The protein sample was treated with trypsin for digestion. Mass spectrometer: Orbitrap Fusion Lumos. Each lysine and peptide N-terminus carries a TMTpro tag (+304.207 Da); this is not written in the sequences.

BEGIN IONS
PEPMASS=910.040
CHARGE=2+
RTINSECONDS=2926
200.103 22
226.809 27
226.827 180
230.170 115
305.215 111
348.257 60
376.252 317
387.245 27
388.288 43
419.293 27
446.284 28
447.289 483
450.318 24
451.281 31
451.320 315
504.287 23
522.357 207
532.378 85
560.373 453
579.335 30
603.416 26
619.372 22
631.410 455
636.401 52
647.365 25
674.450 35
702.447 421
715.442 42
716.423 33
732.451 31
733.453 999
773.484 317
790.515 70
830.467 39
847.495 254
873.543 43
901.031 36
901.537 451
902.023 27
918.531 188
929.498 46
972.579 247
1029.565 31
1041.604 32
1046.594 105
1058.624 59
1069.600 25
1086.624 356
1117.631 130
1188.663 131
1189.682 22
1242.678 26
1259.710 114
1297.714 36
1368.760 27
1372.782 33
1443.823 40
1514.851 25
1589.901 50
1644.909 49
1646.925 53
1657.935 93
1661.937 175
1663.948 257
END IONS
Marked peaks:
- 451.320: y(1)
- 522.357: y(2)
- 636.401: y(3)
- 733.453: y(4)
- 847.495: y(5)
- 918.531: y(6)
- 1046.594: y(7)
- 1117.631: y(8)
- 1188.663: y(9)
- 1259.710: y(10)
- 1372.782: y(11)
- 1443.823: y(12)
- 376.252: b(1)
- 447.289: b(2)
- 560.373: b(3)
- 631.410: b(4)
- 702.447: b(5)
- 773.484: b(6)
- 901.537: b(7)
- 972.579: b(8)
- 1086.624: b(9)
- 1297.714: b(11)
- 1368.760: b(12)
- 619.372: y(3)-NH3
- 715.442: y(4)-H2O
- 716.423: y(4)-NH3
- 830.467: y(5)-NH3
- 1029.565: y(7)-NH3
- 1242.678: y(10)-NH3
- 1069.600: b(9)-NH3
- 348.257: a(1)
- 419.293: a(2)
- 532.378: a(3)
- 603.416: a(4)
- 674.450: a(5)
- 873.543: a(7)
- 1058.624: a(9)
- 901.031: parent-H2O^2
- 200.103: int. AQ
- 305.215: whole tag
Rank 1: AAIAAAQANPNAK, probability 0.99
Monoisotopic mass: 1818.0609 Da
Intensity explained: 82%
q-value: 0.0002